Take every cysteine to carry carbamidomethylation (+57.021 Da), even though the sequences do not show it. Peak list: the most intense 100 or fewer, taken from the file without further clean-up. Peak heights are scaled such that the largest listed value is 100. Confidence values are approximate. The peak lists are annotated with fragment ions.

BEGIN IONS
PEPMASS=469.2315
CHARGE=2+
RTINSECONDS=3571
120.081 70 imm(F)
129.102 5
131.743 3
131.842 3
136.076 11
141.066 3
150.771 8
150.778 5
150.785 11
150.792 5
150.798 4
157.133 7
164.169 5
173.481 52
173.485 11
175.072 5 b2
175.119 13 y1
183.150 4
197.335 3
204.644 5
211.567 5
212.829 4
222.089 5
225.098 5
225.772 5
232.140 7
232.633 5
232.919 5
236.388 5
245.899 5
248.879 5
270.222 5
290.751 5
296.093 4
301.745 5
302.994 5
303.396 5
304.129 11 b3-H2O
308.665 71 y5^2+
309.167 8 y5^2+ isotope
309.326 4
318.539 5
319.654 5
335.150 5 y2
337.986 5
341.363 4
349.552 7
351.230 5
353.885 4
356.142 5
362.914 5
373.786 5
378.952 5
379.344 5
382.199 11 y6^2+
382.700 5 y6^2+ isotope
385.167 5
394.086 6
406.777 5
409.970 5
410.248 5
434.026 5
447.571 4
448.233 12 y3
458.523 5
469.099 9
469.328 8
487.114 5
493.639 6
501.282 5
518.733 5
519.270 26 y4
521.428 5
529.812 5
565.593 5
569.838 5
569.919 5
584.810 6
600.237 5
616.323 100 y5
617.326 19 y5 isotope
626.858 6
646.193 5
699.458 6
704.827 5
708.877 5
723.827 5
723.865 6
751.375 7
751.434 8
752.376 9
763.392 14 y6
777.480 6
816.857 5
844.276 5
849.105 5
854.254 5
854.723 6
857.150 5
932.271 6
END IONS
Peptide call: SSFPALCR, high, 99%
Modified residues: only the fixed ones
Chemical formula: C40H64N12O12S
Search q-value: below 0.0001
Source protein: Uncharacterized protein (CHLRE_10g456250v5, A8I0I4)
Protein's organism: Chlamydomonas reinhardtii
Order not fixed by the main ion series: none

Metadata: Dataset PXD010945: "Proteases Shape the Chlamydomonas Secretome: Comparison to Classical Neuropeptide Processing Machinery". Organism(s): Chlamydomonas reinhardtii. Sample conditions: material: soluble secretome of mating gametes; extract: SDS-PAGE gel slice, tryptic digest. Enzyme used for proteolysis: trypsin. Setup: Orbitrap Fusion, HCD.